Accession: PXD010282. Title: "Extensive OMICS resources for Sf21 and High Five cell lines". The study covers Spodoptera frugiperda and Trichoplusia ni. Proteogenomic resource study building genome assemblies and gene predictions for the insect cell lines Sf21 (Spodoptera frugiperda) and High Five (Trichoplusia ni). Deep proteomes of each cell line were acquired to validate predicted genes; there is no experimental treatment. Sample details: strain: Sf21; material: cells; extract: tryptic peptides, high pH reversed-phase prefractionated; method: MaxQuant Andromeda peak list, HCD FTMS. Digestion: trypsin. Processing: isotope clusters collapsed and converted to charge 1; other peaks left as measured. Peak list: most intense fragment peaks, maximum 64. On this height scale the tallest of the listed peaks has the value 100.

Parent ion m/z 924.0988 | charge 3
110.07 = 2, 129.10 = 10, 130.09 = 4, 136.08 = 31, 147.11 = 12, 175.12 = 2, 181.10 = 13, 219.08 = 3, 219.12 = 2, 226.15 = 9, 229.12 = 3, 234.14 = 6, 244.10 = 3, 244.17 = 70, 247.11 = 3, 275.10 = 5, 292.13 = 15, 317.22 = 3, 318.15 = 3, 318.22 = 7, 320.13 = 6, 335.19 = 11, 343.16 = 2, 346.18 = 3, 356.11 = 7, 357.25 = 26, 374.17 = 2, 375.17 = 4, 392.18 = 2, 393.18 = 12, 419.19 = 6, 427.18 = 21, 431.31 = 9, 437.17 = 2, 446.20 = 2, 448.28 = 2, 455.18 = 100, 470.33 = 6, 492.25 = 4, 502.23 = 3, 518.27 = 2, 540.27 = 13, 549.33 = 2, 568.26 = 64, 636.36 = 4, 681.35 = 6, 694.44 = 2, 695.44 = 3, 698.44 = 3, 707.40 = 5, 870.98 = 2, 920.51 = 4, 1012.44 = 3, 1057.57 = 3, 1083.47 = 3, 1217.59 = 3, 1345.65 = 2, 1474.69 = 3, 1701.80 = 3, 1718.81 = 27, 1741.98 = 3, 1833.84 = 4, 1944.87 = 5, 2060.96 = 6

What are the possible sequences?
YQTAM[Oxidation]VVQDPFEQC[Carbamidomethyl]HNVASTITSK - confident, 99%

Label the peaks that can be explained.
147.11 [y1+] | 234.14 [y2+] | 335.19 [y3+] | 448.28 [y4+] | 636.36 [y6+] | 707.40 [y7+] | 920.51 [y9+] | 1057.57 [y10+] | 1217.59 [y11+] | 1345.65 [y12+] | 1474.69 [y13+] | 1718.81 [y15+] | 1833.84 [y16+] | 2060.96 [y18+] | 292.13 [b2+] | 393.18 [b3+] | 129.10 [y1-H2O+] | 130.09 [y1-NH3+] | 1701.80 [y15-NH3+] | 1944.87 [y17-NH3+] | 275.10 [b2-NH3+] | 375.17 [b3-H2O+] | 446.20 [b4-H2O+] | 318.15 [int(AM[Oxidation]V)] | 320.13 [int(TAM[Oxidation])] | 343.16 [int(VQD)] | 346.18 [int(M[Oxidation]VV)] | 374.17 [int(PFE)] | 419.19 [int(TAM[Oxidation]V)] | 110.07 [imm. H] | 136.08 [imm. Y]

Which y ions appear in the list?
y1, y2, y3, y4, y6, y7, y9, y10, y11, y12, y13, y15, y16 and y18.

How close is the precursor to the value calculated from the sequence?
By calculation the m/z is 924.0985, which means an error of +0.3 ppm.

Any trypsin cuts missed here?
Count: 0.